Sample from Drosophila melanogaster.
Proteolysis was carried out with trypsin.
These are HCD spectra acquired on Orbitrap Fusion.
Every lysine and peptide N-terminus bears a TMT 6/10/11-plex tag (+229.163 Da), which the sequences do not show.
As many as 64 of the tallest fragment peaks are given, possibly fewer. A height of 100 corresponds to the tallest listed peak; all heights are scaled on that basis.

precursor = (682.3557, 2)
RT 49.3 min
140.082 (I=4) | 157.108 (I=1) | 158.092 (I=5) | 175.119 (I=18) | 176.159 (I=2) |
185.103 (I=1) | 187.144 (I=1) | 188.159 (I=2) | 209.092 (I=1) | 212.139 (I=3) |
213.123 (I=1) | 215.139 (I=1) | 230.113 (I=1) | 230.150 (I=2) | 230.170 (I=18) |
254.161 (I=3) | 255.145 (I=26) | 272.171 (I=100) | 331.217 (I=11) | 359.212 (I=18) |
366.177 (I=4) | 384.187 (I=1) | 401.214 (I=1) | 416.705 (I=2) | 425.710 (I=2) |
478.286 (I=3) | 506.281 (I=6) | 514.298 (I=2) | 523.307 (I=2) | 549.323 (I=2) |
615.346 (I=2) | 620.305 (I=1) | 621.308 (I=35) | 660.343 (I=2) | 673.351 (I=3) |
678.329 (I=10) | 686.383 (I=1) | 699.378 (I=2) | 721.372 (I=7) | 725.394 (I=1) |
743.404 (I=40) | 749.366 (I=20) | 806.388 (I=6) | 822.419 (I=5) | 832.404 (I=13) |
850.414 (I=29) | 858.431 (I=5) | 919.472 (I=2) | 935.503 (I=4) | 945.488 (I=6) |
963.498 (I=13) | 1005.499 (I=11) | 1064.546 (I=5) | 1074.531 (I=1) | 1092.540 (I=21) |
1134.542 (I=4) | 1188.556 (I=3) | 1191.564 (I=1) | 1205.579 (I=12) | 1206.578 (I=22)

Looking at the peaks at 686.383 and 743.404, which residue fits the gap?
Gap of 57.021 observed, consistent with residue mass 57.021 for glycine (G).

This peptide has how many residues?
The peptide has 10 residues.

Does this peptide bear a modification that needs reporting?
Nope.

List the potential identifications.
* EFDGATLEPR (confident)

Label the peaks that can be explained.
- y2, 272.17
- y7, 743.40
- b3, 621.31
- b6, 850.41
- y2-NH3, 255.15
- b8, 1092.54
- b5, 749.37
- b1, 359.21
- y1, 175.12
- whole tag, 230.17
- b7, 963.50
- b6-H2O, 832.40
- a1, 331.22
- y9, 1005.50
- b4, 678.33
- a5, 721.37
- b2, 506.28
- b7-H2O, 945.49
- y1-NH3, 158.09
- y8, 858.43
- a6, 822.42
- a8, 1064.55
- a7, 935.50
- prec-H2O^2+, 673.35
- y2-H2O, 254.16
- a2, 478.29
- y5, 615.35
- y4, 514.30
- b8-H2O, 1074.53
- y3, 401.21
- y6, 686.38
- int(TL), 215.14
- y1-H2O, 157.11
- y7-H2O, 725.39
- int(TL-CO), 187.14
- int(GAT), 230.11
- y3-NH3, 384.19

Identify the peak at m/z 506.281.
mz=506.281; ion=b2; description=the first 2 residues (EF), charge 1+

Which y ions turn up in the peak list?
y1, y2, y3, y4, y5, y6, y7, y8 and y9.

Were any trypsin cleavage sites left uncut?
No missed cleavages.

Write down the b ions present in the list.
b1, b2, b3, b4, b5, b6, b7 and b8.